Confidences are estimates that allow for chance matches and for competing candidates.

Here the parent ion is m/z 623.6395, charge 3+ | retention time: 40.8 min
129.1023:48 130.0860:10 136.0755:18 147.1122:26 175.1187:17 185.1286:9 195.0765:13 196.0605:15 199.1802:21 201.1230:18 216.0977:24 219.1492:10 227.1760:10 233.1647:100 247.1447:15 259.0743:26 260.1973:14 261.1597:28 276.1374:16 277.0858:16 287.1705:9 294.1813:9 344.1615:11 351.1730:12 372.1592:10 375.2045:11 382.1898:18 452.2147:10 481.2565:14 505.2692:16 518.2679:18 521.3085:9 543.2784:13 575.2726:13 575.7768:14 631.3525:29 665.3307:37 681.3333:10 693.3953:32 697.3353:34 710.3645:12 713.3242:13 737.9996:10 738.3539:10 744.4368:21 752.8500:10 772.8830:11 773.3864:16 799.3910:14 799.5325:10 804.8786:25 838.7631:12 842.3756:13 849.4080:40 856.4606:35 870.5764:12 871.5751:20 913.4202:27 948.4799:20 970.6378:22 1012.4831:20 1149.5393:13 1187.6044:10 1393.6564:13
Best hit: FLSQPFHVAENFTGM[Oxidation]K
ID confidence: 99%
PTMs: oxidation on M15
Calculated monoisotopic mass: 1867.8927 Da
Error: +2.1 ppm
Share of listed intensity explained: 53%
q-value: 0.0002
Taxon: Anaerostipes caccae
Residues whose order the peaks leave open: F1-L2, S3-Q4, P5-F6, N11-F12, G14-M15
Ion assignments:
mz,ion
129.1023,y(1)-H2O
130.0860,y(1)-NH3
147.1122,y(1)
233.1647,a(2)
261.1597,b(2)
276.1374,y(2)-H2O
287.1705,y(3)-CH4SO
351.1730,y(3)
382.1898,PFH internal
452.2147,y(4)
481.2565,PFHV internal
505.2692,b(9)-H2O^2
575.2726,y(10)^2
575.7768,y(10)^2+i
665.3307,y(12)-CH4SO^2
681.3333,PFHVAE internal
697.3353,y(12)^2
713.3242,y(6)
752.8500,y(13)-NH3^2
772.8830,y(14)-CH4SO^2
773.3864,y(14)-CH4SO^2+i
804.8786,y(14)^2
842.3756,y(7)
849.4080,y(8)-CH4SO
913.4202,y(8)
948.4799,y(9)-CH4SO
1012.4831,y(9)
1149.5393,y(10)
1393.6564,y(12)

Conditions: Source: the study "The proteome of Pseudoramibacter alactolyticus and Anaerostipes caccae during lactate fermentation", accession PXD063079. Species in the dataset: Anaerostipes caccae and Pseudoramibacter alactolyticus. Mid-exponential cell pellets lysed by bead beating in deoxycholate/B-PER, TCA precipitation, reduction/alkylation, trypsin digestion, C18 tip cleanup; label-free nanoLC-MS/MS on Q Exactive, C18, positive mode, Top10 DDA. The sample: material: cells; time: mid-exponential phase. The sample was digested using trypsin. Mass spectrometer: Q Exactive. Fragmentation method: HCD.